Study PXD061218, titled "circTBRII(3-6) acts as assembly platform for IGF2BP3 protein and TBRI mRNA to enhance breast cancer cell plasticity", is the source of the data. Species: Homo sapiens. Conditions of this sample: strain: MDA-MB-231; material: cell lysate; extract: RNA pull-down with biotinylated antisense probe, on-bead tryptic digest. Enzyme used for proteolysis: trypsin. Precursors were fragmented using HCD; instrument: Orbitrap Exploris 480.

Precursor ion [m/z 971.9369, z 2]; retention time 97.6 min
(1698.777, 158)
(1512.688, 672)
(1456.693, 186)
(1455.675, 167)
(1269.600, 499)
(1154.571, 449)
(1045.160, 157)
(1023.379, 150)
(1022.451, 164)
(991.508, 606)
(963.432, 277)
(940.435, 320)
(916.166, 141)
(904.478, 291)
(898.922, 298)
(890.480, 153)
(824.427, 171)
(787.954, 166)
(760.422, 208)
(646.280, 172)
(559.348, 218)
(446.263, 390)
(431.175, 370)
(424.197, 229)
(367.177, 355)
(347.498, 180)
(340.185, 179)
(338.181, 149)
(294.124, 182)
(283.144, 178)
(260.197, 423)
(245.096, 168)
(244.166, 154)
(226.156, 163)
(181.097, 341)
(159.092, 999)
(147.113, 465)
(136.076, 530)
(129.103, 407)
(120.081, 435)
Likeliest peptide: M[+15.9949]PWGWDYSGSSNLGELK (0.99)
Mods: oxidation on M1
Cleavages seen: 12 of 16
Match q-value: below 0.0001
Organism: Homo sapiens
Peak assignments: 147.11 -> y1 +K | 260.20 -> y2 +L | 446.26 -> y4 +GE | 559.35 -> y5 +L | 760.42 -> y7 +SN | 904.48 -> y9 +GS | 991.51 -> y10 +S | 1154.57 -> y11 +Y | 1269.60 -> y12 +D | 1455.68 -> y13 +W | 1512.69 -> y14 +G | 1698.78 -> y15 +W | 245.10 -> b2 +M[+15.9949]P | 431.18 -> b3 +W | 129.10 -> y1-18 | 181.10 -> b2-64 | 367.18 -> b3-64 | 424.20 -> b4-64 | 963.43 -> prec-17^2 | 136.08 -> imm(Y) | 159.09 -> imm(W)